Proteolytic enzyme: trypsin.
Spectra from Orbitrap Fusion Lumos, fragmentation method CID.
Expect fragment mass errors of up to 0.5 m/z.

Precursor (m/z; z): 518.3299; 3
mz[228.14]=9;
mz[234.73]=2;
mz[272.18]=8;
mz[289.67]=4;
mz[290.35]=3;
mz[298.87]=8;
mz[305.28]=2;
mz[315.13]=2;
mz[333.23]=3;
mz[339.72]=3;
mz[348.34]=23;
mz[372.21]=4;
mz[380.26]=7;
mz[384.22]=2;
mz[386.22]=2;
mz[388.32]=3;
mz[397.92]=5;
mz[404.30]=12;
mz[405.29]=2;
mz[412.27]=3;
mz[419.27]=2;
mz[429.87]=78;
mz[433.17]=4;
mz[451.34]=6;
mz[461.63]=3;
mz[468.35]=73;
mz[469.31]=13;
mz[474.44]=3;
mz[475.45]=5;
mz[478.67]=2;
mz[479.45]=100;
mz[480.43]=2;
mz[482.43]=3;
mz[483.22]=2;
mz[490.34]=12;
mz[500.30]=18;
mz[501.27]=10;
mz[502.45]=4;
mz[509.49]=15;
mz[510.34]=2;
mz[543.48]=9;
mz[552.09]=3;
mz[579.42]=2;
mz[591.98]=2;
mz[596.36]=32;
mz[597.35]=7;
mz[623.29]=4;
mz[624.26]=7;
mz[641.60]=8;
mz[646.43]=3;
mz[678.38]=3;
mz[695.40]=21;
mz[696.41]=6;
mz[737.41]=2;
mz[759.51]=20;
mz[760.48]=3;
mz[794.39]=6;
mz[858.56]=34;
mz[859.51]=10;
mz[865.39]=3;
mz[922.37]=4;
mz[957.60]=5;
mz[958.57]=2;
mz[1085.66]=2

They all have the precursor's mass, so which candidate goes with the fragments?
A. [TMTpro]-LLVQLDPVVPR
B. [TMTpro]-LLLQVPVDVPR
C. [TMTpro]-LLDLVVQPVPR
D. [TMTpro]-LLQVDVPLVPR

Candidate C, [TMTpro]-LLDLVVQPVPR. Tally of matched b and y ions: 2 for A, 1 for B, 14 for C and 2 for D.

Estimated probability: 99%
Annotated peaks: 234.73 is y4++, 272.18 is y2, 298.87 is y5++, 348.34 is y6++, 397.92 is y7++, 429.87 is b5++, 468.35 is y4, 469.31 is y4 13C, 479.45 is b6++, 543.48 is b7++, 591.98 is b8++, 596.36 is y5, 597.35 is y5 13C, 641.60 is b9++, 646.43 is b3, 678.38 is y6-NH3, 695.40 is y6, 696.41 is y6 13C, 759.51 is b4, 760.48 is b4 13C, 858.56 is b5, 859.51 is b5 13C, 957.60 is b6, 958.57 is b6 13C, 1085.66 is b7